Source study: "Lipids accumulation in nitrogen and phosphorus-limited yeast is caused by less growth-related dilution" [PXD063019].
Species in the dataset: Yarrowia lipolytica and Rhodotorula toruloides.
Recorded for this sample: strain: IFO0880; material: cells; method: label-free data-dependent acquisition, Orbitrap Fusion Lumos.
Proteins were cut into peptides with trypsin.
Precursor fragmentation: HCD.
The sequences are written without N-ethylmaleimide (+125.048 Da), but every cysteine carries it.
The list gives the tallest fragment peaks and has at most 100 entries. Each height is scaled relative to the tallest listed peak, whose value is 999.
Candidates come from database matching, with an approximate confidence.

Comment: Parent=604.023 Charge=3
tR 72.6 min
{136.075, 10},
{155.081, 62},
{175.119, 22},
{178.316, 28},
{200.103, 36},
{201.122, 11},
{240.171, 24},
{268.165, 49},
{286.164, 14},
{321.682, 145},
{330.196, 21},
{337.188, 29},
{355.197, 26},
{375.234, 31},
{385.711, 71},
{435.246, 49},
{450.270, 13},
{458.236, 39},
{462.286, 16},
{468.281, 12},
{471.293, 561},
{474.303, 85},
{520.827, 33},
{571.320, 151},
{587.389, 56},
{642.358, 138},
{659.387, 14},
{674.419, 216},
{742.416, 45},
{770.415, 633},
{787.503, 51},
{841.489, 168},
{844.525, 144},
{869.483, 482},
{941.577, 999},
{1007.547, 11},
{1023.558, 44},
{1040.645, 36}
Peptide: RTAELAQVPGISIVSIR 0.99
Molecular formula: C79H140N24O24 | Share of listed intensity explained: 97% | Bond coverage: 12 of 16 | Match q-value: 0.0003 | Neutral mass: 1809.047 Da | Residues the ladder does not order: R1-E4, S15-I16
Marked peaks:
155.08 → int. PG
175.12 → y1
200.10 → int. AQ
201.12 → int. IS
268.17 → int. PGI
286.16 → b5^2
321.68 → b6^2
355.20 → int. PGIS
375.23 → y3
385.71 → b7^2
435.25 → b8^2
458.24 → b4
462.29 → y9-18^2
468.28 → int. PGISI
471.29 → y9^2
474.30 → y4
520.83 → y10^2
571.32 → b5
587.39 → y5
642.36 → b6
674.42 → y6
742.42 → a7
770.42 → b7
787.50 → y7
841.49 → a8
844.53 → y8
869.48 → b8
941.58 → y9
1023.56 → b10
1040.65 → y10